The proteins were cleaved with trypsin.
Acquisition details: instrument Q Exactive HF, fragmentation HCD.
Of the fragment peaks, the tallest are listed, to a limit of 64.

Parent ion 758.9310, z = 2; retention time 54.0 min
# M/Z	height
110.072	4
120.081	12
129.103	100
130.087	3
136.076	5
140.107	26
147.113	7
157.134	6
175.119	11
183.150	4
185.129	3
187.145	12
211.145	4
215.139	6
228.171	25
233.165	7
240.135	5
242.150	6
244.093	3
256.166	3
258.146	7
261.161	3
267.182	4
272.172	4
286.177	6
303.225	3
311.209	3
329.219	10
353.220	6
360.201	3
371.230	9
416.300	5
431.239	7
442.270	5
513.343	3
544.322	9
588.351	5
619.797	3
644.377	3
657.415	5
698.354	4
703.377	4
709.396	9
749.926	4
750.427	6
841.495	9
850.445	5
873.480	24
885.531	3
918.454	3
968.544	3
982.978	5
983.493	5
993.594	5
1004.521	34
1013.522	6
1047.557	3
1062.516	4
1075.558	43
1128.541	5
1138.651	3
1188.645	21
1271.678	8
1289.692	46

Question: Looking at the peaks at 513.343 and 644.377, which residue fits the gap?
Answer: gap=131.034; residue=methionine (M); residue mass=131.040

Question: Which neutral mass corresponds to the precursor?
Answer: 1515.847 Da = 2 × (m/z − 1.00728).

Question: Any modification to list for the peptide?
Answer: No reportable modification.

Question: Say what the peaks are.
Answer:
175.12 y1 +R
360.20 y3 +NA
431.24 y4 +A
544.32 y5 +L
873.48 y8 +DTI
1004.52 y9 +M
1075.56 y10 +A
1188.65 y11 +L
1289.69 y12 +T
709.40 y13^2 +K
228.17 b2 +VK
329.22 b3 +T
513.34 b5 +LA
644.38 b6 +M
211.15 b2-NH3
311.21 b3-H2O
749.93 p-H2O^2
157.13 int LA-CO
185.13 int LA
187.15 int TL-CO
215.14 int TL
286.18 int TLA
750.43 p-H2O^2 iso1

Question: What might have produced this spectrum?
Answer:
  VKTLAMDTILANAR (almost certain)

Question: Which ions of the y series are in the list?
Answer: y1, y3, y4, y5, y8, y9, y10, y11, y12 and y13.

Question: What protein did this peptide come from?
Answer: Glucosamine-6-phosphate deaminase 1 (GNPDA1, P46926), residues 159 to 172.